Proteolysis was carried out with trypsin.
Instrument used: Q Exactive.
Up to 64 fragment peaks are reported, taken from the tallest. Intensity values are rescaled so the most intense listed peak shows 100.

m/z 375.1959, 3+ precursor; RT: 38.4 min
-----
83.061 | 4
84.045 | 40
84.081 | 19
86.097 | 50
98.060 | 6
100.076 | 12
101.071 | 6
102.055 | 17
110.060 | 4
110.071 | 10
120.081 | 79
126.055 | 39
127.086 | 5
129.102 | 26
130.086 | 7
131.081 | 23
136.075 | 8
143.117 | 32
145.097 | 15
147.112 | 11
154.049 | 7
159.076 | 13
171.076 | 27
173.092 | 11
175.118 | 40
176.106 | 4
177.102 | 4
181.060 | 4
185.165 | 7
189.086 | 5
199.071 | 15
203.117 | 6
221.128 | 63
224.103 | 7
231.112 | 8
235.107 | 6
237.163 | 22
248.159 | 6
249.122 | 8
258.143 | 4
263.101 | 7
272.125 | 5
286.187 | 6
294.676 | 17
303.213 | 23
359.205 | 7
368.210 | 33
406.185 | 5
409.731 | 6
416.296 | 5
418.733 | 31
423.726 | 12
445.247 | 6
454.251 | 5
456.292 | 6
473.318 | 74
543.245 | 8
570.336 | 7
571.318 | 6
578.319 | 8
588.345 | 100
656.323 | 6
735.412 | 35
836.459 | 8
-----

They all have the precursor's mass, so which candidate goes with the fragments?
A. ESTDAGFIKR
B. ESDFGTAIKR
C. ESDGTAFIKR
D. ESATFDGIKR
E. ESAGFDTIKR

The answer is D. Ion types: b and y; matched: 4 for A, 4 for B, 4 for C, 12 for D and 6 for E.

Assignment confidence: 0.99
Assigned peaks:
| m/z | ion |
|---|---|
| 84.045 | imm(E-H2O) |
| 84.081 | imm(K-NH3) |
| 86.097 | imm(L/I) |
| 102.055 | a1 |
| 120.081 | imm(F) |
| 131.081 | internal SA-CO |
| 145.097 | internal AT-CO |
| 159.076 | internal SA |
| 173.092 | internal AT |
| 175.118 | y1 |
| 189.086 | a2 |
| 199.071 | b2-H2O |
| 221.128 | internal TF-CO |
| 231.112 | internal TF-H2O |
| 235.107 | internal FD-CO |
| 237.163 | y4 2+ |
| 249.122 | internal TF |
| 263.101 | internal FD |
| 286.187 | y2-NH3 |
| 294.676 | y5 2+ |
| 303.213 | y2 |
| 359.205 | y6-H2O 2+ |
| 368.210 | y6 2+ |
| 409.731 | y7-H2O 2+ |
| 416.296 | y3 |
| 418.733 | y7 2+ |
| 445.247 | y8-H2O 2+ |
| 454.251 | y8 2+ |
| 456.292 | y4-NH3 |
| 473.318 | y4 |
| 570.336 | y5-H2O |
| 571.318 | y5-NH3 |
| 588.345 | y5 |
| 735.412 | y6 |
| 836.459 | y7 |